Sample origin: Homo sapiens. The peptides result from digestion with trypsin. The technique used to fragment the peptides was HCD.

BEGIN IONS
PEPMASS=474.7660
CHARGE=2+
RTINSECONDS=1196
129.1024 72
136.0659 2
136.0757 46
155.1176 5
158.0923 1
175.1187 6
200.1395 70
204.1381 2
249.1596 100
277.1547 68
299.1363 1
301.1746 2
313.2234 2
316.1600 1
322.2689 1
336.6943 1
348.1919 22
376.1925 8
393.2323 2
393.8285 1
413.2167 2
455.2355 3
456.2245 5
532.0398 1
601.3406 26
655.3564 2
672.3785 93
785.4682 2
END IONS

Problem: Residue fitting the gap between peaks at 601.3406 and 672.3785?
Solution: Gap 71.0379: alanine (A), residue mass 71.0371.

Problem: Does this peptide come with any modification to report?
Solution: Negative.

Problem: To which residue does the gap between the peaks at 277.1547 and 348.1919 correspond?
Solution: The spacing comes out at 71.0372. That corresponds to alanine (A), residue mass 71.0371.

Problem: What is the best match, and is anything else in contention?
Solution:
1. YLAKPGGSR (very strong)

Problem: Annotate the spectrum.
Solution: {"136.0757": "imm(Y)", "158.0923": "y(1)-NH3", "175.1187": "y(1)", "200.1395": "internal AK", "249.1596": "a(2)", "277.1547": "b(2)", "299.1363": "internal PGGS", "301.1746": "y(6)(2+)", "313.2234": "internal LAK", "336.6943": "y(7)(2+)", "348.1919": "b(3)", "376.1925": "y(4)", "393.2323": "y(8)(2+)", "455.2355": "y(5)-H2O", "456.2245": "y(5)-NH3", "601.3406": "y(6)", "655.3564": "y(7)-NH3", "672.3785": "y(7)", "785.4682": "y(8)"}

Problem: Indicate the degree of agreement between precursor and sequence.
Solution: Referenced to the computed m/z of 474.7667, the error is -1.5 ppm.

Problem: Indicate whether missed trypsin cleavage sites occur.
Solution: No, none.

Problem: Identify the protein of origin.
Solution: Protocadherin-12 (PCDH12, Q9NPG4), residues 985 to 993.